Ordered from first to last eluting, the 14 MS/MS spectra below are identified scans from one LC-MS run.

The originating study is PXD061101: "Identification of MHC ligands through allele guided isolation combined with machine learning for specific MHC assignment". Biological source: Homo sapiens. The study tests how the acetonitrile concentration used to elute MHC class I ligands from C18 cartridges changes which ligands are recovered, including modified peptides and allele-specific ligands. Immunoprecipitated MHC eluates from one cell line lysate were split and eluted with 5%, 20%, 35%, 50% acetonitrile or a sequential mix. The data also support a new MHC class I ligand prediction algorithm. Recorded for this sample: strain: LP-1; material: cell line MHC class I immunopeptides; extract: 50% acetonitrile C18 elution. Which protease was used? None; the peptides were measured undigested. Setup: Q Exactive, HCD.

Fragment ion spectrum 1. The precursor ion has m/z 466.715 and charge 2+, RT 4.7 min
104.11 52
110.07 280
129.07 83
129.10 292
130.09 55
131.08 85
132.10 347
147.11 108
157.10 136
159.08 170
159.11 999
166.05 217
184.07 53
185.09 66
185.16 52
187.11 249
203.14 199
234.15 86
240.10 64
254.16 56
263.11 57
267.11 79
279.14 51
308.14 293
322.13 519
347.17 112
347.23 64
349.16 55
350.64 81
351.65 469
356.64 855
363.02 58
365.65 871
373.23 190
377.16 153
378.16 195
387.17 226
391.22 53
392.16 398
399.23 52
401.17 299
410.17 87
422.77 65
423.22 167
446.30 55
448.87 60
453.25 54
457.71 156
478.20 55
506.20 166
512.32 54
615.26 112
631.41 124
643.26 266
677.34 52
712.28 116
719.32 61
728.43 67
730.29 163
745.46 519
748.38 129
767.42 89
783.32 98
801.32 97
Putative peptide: [-17.0265]-QQHEHSAL
Est. probability: 99%
Molecular formula: C39H57N13O14 | Calculated mass: 931.4148 Da | Protein match: TNF receptor-associated factor 5 (TRAF5, O00463) | Position in protein: 239-246 | Measured neutral mass: 931.415 Da
Annotated peaks: 110.07 immonium H; 131.08 internal-SA-CO; 132.10 y1+; 159.08 internal-SA; 203.14 y2+; 240.10 b2+; 267.11 internal-HE; 322.13 b5++; 347.17 y6++; 349.16 a3+; 356.64 b6-H2O++; 365.65 b6++; 377.16 b3+; 392.16 b7-H2O++; 401.17 b7++; 457.71 p-H2O++; 478.20 a4+; 506.20 b4+; 615.26 a5+; 643.26 b5+; 712.28 b6-H2O+; 730.29 b6+; 783.32 b7-H2O+; 801.32 b7+
Further peaks fit a co-eluting peptide: SVNGKVLSK [z=2] - 147.11 y1+; 187.11 b2+; 234.15 y2+; 347.23 y3+; 446.30 y4+; 631.41 y6+; 745.46 y7+

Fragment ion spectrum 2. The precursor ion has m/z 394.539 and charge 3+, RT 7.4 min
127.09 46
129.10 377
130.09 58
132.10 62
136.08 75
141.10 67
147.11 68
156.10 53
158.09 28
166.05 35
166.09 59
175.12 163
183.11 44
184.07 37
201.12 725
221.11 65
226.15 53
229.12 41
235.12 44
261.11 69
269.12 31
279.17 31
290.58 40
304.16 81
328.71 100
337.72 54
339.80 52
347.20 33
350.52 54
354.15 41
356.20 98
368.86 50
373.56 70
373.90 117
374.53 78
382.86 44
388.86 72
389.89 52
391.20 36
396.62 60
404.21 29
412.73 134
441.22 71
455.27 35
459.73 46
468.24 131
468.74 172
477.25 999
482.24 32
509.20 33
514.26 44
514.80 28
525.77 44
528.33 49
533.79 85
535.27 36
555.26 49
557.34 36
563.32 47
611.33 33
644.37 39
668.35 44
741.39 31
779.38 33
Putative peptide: DIERINHER
Est. probability: 99%
Molecular formula: C48H80N18O17 | Calculated mass: 1180.5949 Da | Protein match: Kinetochore protein NDC80 homolog (NDC80, O14777) | Position in protein: 365-373 | Measured neutral mass: 1180.595 Da
Annotated peaks: 158.09 y1-NH3+; 175.12 y1+; 201.12 a2+; 221.11 y3++; 229.12 b2+; 304.16 y2+; 356.20 y8+++; 388.86 p-NH3+++; 404.21 y6-NH3++; 412.73 y6++; 441.22 y3+; 468.24 y7-H2O++; 468.74 y7-NH3++; 477.25 y7++; 514.26 b4+; 533.79 y8++; 555.26 y4+; 668.35 y5+; 741.39 b6+

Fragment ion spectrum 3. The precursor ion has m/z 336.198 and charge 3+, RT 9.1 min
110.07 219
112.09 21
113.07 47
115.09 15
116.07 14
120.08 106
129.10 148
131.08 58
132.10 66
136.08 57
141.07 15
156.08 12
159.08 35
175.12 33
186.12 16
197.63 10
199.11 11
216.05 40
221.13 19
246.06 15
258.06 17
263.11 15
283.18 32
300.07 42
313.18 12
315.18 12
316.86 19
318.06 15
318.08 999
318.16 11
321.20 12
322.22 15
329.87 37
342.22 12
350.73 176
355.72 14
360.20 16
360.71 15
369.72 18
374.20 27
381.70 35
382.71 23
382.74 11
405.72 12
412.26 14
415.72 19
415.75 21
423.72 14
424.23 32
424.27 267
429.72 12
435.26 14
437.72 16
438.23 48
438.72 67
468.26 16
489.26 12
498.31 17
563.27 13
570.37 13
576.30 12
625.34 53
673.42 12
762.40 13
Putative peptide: HPRGDAKIL
Est. probability: 90%
Molecular formula: C44H75N15O12 | Calculated mass: 1005.5720 Da | Protein match: Mannose-6-phosphate isomerase (MPI, P34949) | Position in protein: 54-62 | Measured neutral mass: 1005.572 Da
Annotated peaks: 110.07 immonium H; 112.09 immonium R-NH3; 132.10 y1+; 381.70 b7++; 435.26 y8++; 563.27 b5+; 762.40 b7+

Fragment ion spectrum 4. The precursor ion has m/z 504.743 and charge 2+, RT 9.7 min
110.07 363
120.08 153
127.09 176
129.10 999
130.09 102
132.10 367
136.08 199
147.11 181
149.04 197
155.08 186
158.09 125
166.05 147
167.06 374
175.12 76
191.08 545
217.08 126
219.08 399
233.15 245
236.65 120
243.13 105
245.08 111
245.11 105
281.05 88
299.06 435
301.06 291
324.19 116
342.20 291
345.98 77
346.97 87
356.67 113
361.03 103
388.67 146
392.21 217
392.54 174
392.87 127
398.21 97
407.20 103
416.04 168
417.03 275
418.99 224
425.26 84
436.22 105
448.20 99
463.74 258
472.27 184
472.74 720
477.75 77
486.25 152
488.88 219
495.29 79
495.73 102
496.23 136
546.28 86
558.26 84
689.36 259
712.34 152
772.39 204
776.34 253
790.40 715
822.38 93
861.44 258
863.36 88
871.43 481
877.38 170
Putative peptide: M[+15.9949]ATNRADTL
Est. probability: 99%
Molecular formula: C39H69N13O16S | Calculated mass: 1007.4706 Da | Protein match: 26S proteasome regulatory subunit 6B (PSMC4, P43686) | Position in protein: 309-317 | Measured neutral mass: 1007.471 Da
Annotated peaks: 132.10 y1+; 155.08 b2-CH4SO+; 191.08 a2+; 219.08 b2+; 233.15 y2+; 388.67 b7++; 472.74 p-CH4SO++; 495.73 p-H2O++; 496.23 p-NH3++; 689.36 y6+; 712.34 b7-CH4SO+; 772.39 y7-H2O+; 776.34 b7+; 790.40 y7+; 861.44 y8+; 877.38 b8+

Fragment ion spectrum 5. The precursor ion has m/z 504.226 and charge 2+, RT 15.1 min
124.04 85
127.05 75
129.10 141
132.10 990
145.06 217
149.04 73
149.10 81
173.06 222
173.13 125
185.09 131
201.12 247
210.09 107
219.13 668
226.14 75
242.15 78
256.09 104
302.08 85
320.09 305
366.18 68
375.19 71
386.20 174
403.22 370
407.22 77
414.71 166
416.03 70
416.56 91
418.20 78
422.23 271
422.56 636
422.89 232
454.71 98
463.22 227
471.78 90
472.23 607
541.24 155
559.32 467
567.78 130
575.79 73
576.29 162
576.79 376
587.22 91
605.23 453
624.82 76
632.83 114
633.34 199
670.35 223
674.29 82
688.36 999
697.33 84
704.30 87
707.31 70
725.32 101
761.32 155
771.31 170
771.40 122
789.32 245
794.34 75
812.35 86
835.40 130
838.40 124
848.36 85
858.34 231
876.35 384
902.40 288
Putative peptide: DGM[+15.9949]ERPSSL
Est. probability: 99%
Molecular formula: C39H66N12O17S | Calculated mass: 1006.4390 Da | Protein match: Regulation of nuclear pre-mRNA domain-containing protein 2 (RPRD2, Q5VT52) | Position in protein: 805-813 | Measured neutral mass: 1006.437 Da
Annotated peaks: 132.10 y1+; 145.06 a2+; 173.06 b2+; 185.09 internal-PS; 201.12 y2-H2O+; 219.13 y2+; 256.09 b3-CH4SO+; 302.08 b3-H2O+; 320.09 b3+; 386.20 y7-CH4SO++; 403.22 y4+; 418.20 y7++; 472.23 p-CH4SO++; 541.24 b5-CH4SO+; 559.32 y5+; 587.22 b5-H2O+; 605.23 b5+; 670.35 y6-H2O+; 688.36 y6+; 725.32 b7-CH4SO+; 761.32 a7+; 771.31 b7-H2O+; 771.40 y7-CH4SO+; 789.32 b7+; 812.35 b8-CH4SO+; 835.40 y7+; 848.36 a8+; 858.34 b8-H2O+; 876.35 b8+

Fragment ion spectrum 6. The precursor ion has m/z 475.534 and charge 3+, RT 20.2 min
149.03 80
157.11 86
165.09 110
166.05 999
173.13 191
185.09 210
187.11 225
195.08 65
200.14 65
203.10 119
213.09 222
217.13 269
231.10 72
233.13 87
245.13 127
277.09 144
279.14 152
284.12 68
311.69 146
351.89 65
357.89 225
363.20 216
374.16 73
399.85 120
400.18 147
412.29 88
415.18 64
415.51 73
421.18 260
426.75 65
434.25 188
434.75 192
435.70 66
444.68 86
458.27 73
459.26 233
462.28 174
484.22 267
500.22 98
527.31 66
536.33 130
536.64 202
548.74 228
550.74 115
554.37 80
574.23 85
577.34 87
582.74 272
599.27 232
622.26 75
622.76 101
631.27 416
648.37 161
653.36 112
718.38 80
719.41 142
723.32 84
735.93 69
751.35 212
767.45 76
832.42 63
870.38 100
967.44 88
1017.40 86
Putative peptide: YPFEARNHDEM[+15.9949]
Est. probability: 99%
Molecular formula: C61H85N17O21S | Calculated mass: 1423.5827 Da | Protein match: Intersectin-2 (ITSN2, Q9NZM3) | Position in protein: 766-776 | Measured neutral mass: 1423.580 Da
Annotated peaks: 166.05 y1+; 231.10 y2-CH4SO+; 233.13 a2+; 277.09 y2-H2O+; 421.18 y10+++; 444.68 y7++; 550.74 y9-CH4SO++; 582.74 y9++; 599.27 y10-CH4SO++; 622.26 y10-H2O++; 622.76 y10-NH3++; 631.27 y10++; 1017.40 y8+

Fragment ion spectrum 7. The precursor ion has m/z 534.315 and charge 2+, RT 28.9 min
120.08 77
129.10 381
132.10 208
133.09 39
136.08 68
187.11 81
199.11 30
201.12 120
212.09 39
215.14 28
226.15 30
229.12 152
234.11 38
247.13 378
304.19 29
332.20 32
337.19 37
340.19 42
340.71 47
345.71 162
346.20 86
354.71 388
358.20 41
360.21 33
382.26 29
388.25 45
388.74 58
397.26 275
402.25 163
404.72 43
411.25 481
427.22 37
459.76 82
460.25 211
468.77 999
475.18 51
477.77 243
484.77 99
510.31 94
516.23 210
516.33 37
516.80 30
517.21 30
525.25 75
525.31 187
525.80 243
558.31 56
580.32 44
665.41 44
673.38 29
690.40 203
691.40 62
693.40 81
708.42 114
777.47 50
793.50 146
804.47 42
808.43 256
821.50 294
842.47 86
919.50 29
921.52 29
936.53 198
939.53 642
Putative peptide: KPRQPTIDL
Est. probability: 99%
Molecular formula: C47H82N14O14 | Calculated mass: 1066.6135 Da | Protein match: BRCA2-interacting transcriptional repressor EMSY (EMSY, Q7Z589) | Position in protein: 794-802 | Measured neutral mass: 1066.615 Da
Annotated peaks: 132.10 y1+; 199.11 internal-PT; 215.14 internal-TI; 226.15 b2+; 229.12 y2-H2O+; 247.13 y2+; 304.19 b5++; 345.71 b6-H2O++; 346.20 b6-NH3++; 354.71 b6++; 360.21 y3+; 382.26 b3+; 402.25 b7-H2O++; 411.25 b7++; 427.22 internal-PTID; 459.76 b8-H2O++; 460.25 b8-NH3++; 468.77 b8++; 510.31 b4+; 525.31 p-H2O++; 525.80 p-NH3++; 558.31 y5+; 580.32 internal-PRQPT; 690.40 b6-H2O+; 693.40 internal-PRQPTI; 708.42 b6+; 793.50 a7+; 804.47 b7-NH3+; 821.50 b7+; 842.47 y7+; 919.50 b8-NH3+; 921.52 y8-H2O+; 936.53 b8+; 939.53 y8+

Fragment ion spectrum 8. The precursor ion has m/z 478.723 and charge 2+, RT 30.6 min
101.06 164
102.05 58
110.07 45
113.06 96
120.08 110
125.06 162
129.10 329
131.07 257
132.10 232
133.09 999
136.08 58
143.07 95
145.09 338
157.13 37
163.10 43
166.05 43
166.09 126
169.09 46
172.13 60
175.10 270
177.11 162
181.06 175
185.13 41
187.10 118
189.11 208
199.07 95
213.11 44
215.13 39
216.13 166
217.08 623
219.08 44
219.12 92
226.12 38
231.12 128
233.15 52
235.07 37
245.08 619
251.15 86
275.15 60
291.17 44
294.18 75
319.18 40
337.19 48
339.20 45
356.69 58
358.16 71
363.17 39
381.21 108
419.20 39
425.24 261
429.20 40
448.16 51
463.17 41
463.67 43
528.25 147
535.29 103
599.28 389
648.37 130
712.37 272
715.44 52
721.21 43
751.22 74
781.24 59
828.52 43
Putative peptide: DELAM[+15.9949]SKF
Est. probability: 99%
Molecular formula: C41H65N9O15S | Calculated mass: 955.4321 Da | Protein match: Leucine-rich repeat-containing protein 14B (LRRC14B, A6NHZ5) | Position in protein: 439-446 | Measured neutral mass: 955.431 Da
Annotated peaks: 102.05 immonium E; 120.08 immonium F; 166.09 y1+; 217.08 a2+; 245.08 b2+; 294.18 y2+; 356.69 y6++; 358.16 b3+; 363.17 internal-M[+15.9949]SK; 381.21 y3+; 419.20 internal-LAM[+15.9949]S; 429.20 b4+; 528.25 y4+; 535.29 y5-CH4SO+; 599.28 y5+; 648.37 y6-CH4SO+; 712.37 y6+

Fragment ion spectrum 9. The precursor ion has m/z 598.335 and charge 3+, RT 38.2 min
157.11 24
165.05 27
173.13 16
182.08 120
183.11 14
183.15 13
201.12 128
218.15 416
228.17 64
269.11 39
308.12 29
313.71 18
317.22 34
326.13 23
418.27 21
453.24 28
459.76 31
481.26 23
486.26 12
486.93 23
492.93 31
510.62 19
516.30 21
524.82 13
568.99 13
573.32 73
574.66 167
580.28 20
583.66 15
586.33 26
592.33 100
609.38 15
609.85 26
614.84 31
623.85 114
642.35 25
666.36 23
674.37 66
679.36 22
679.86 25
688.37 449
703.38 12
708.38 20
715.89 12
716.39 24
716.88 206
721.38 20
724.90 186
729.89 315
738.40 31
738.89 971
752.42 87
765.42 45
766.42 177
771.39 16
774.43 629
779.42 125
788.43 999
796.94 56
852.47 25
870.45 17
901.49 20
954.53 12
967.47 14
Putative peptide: RTVIRYELNTETVKA
Est. probability: 99%
Molecular formula: C78H133N23O25 | Calculated mass: 1791.9843 Da | Protein match: Myocilin (MYOC, Q99972) | Position in protein: 342-356 | Measured neutral mass: 1791.983 Da
Annotated peaks: 201.12 y2-NH3+; 218.15 y2+; 228.17 internal-VK; 313.71 b5++; 317.22 y3+; 418.27 y4+; 459.76 b7++; 516.30 b8++; 573.32 b9++; 592.33 p-H2O+++; 609.38 b5-NH3+; 614.84 b10-H2O++; 623.85 b10++; 679.36 b11-H2O++; 679.86 b11-NH3++; 688.37 b11++; 729.89 b12-H2O++; 738.89 b12++; 779.42 b13-H2O++; 788.43 b13++; 901.49 b7-NH3+

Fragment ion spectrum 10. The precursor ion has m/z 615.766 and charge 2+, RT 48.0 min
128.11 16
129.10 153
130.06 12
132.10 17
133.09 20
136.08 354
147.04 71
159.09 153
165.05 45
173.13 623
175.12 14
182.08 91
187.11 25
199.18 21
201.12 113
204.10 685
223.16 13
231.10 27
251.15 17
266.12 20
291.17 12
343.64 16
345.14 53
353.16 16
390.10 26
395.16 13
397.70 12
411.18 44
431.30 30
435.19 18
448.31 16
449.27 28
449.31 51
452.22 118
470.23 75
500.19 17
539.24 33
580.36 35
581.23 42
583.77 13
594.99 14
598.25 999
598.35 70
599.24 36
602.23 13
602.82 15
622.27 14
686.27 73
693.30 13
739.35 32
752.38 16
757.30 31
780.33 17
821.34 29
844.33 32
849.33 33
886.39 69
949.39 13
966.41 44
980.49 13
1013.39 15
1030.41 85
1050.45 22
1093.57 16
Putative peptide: SIWSHQM[+15.9949]YY
Est. probability: 99%
Molecular formula: C57H75N13O16S | Calculated mass: 1229.5175 Da | Protein match: Transmembrane 9 superfamily member 2 (TM9SF2, Q99805) | Position in protein: 545-553 | Measured neutral mass: 1229.517 Da
Annotated peaks: 136.08 immonium Y; 159.09 immonium W; 173.13 a2+; 182.08 y1+; 201.12 b2+; 345.14 y2+; 353.16 internal-SHQ; 411.18 internal-WSH; 500.19 internal-SHQM[+15.9949]; 539.24 internal-WSHQ; 583.77 p-CH4SO++; 602.23 y4-H2O+; 693.30 y5-CH4SO+; 739.35 b6+; 757.30 y5+; 780.33 y6-CH4SO+; 844.33 y6+; 886.39 b7+; 966.41 y7-CH4SO+; 1030.41 y7+

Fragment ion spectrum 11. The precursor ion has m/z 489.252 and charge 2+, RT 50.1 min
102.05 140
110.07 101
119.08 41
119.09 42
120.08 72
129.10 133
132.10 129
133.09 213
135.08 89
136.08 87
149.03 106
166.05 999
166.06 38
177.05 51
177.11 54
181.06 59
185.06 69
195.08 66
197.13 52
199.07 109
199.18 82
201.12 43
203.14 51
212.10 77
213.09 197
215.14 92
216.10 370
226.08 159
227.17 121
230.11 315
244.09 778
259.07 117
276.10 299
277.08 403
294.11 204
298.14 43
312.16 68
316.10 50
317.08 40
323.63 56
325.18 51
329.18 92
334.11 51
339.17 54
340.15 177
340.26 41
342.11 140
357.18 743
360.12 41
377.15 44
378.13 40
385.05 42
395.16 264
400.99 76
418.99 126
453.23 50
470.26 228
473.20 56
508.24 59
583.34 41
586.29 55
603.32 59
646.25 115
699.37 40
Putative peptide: NELLLTQM[+15.9949]
Est. probability: 99%
Molecular formula: C41H72N10O15S | Calculated mass: 976.4899 Da | Protein match: Exportin-5 (XPO5, Q9HAV4) | Position in protein: 636-643 | Measured neutral mass: 976.489 Da
Annotated peaks: 102.05 immonium E; 166.05 y1+; 197.13 internal-LT-H2O; 199.18 internal-LL-CO; 215.14 internal-LT; 216.10 a2+; 226.08 b2-H2O+; 227.17 internal-LL; 230.11 y2-CH4SO+; 244.09 b2+; 276.10 y2-H2O+; 277.08 y2-NH3+; 294.11 y2+; 329.18 a3+; 339.17 b3-H2O+; 340.15 b3-NH3+; 340.26 internal-LLL; 357.18 b3+; 377.15 y3-H2O+; 378.13 y3-NH3+; 395.16 y3+; 453.23 b4-NH3+; 470.26 b4+; 508.24 y4+; 583.34 b5+; 603.32 y5-H2O+

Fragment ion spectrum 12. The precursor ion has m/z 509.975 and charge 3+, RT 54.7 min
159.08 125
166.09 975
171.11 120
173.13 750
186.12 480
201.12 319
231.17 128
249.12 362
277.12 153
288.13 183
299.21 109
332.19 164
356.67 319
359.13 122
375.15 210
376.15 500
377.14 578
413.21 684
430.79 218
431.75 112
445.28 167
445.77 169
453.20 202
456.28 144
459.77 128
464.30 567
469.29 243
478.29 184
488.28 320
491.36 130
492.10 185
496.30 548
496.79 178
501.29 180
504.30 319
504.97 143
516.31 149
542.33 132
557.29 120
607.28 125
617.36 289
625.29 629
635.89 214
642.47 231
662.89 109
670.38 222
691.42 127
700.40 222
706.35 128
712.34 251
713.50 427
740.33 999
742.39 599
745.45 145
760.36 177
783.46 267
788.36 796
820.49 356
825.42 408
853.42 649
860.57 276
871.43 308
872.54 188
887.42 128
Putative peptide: KEGLELLKTAIGKAG
Est. probability: 90%
Molecular formula: C68H122N18O21 | Calculated mass: 1526.9032 Da | Protein match: Alpha-enolase (ENO1, P06733) | Position in protein: 221-235 | Measured neutral mass: 1526.903 Da
Annotated peaks: 332.19 y4+; 445.28 y5+; 456.28 b8++; 504.30 p-NH3+++; 516.31 y6+; 542.33 b10++; 557.29 b5+; 617.36 y7+; 635.89 y13++; 670.38 b6+; 691.42 b13++; 745.45 y8+; 783.46 b7+

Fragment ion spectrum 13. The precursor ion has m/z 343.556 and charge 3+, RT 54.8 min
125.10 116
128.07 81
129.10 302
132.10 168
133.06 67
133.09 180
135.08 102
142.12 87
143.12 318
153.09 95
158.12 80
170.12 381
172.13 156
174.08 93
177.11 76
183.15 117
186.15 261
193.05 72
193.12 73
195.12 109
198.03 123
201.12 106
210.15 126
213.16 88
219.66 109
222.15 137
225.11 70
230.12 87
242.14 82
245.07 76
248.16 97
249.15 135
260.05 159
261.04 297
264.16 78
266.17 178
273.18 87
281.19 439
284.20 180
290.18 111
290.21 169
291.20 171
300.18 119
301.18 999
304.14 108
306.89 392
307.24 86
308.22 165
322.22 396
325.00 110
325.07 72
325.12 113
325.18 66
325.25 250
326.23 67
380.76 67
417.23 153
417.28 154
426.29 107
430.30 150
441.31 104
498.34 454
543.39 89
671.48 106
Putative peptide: M[+15.9949]PIKLKIGL
Est. probability: 90%
Molecular formula: C48H89N11O11S | Calculated mass: 1027.6464 Da | Protein match: Protein strawberry notch homolog 1 (SBNO1, A3KN83) | Position in protein: 246-254 | Measured neutral mass: 1027.646 Da
Annotated peaks: 132.10 y1+; 284.20 y3-H2O+; 300.18 b5++; 322.22 p-CH4SO+++; 430.30 y4+; 441.31 y8++; 543.39 y5+; 671.48 y6+

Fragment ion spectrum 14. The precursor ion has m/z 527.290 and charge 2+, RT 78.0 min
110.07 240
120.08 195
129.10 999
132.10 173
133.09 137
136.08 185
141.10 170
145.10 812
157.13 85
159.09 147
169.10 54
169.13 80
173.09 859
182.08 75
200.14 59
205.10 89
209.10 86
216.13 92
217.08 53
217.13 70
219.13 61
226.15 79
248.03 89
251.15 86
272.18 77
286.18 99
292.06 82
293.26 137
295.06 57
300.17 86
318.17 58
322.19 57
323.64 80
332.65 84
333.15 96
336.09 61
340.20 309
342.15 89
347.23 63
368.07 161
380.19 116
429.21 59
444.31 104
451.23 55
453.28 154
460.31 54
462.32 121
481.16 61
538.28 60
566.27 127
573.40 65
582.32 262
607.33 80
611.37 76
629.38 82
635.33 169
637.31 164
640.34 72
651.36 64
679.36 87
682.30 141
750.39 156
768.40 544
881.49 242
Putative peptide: TALWELHAL
Est. probability: 99%
Molecular formula: C50H76N12O13 | Calculated mass: 1052.5655 Da | Protein match: Nucleolar complex protein 3 homolog (NOC3L, Q8WTT2) | Position in protein: 688-696 | Measured neutral mass: 1052.565 Da
Annotated peaks: 110.07 immonium H; 132.10 y1+; 145.10 a2+; 159.09 immonium W; 173.09 b2+; 209.10 internal-HA; 251.15 internal-LH; 272.18 internal-LW-CO; 286.18 b3+; 300.17 internal-LW; 322.19 y3-H2O+; 340.20 y3+; 380.19 internal-ELH; 429.21 internal-LWE; 451.23 internal-ELHA; 453.28 y4+; 566.27 internal-WELH; 582.32 y5+; 750.39 y6-H2O+; 768.40 y6+; 881.49 y7+